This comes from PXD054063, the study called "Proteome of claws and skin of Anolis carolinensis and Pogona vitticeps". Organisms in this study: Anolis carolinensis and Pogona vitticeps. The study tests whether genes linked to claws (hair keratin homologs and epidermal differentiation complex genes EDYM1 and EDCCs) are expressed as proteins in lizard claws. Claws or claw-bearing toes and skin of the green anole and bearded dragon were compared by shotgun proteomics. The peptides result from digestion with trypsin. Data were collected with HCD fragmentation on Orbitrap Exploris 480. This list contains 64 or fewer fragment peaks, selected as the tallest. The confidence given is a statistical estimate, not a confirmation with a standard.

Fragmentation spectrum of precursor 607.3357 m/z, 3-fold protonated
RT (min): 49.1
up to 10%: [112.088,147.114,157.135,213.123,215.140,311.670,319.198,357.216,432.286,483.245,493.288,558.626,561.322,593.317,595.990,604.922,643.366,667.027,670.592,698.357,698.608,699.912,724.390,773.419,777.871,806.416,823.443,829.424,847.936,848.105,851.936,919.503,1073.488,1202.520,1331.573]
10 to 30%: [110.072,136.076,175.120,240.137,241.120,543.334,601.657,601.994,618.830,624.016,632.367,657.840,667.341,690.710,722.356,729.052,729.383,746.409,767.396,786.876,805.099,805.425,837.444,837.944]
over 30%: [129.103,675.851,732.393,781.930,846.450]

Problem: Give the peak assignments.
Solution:
175.120,y1 +R
823.443,y6
618.830,y9^2 +HYL
675.851,y10^2 +N
732.393,y11^2 +L
781.930,y12^2 +V
846.450,y13^2 +E
357.216,b3 +KEV
806.416,y6-17
919.503,y7-17
667.341,y10-17^2
773.419,y12-17^2
837.444,y13-18^2
837.944,y13-17^2
240.137,b2-18
241.120,b2-17
601.657,parent-17^3
110.072,H immonium
112.088,R-17 immonium
136.076,Y immonium
601.994,parent-17^3 13C

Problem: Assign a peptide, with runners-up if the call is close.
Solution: KEVLNHYLYEISRR 0.99

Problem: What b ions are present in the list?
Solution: b3.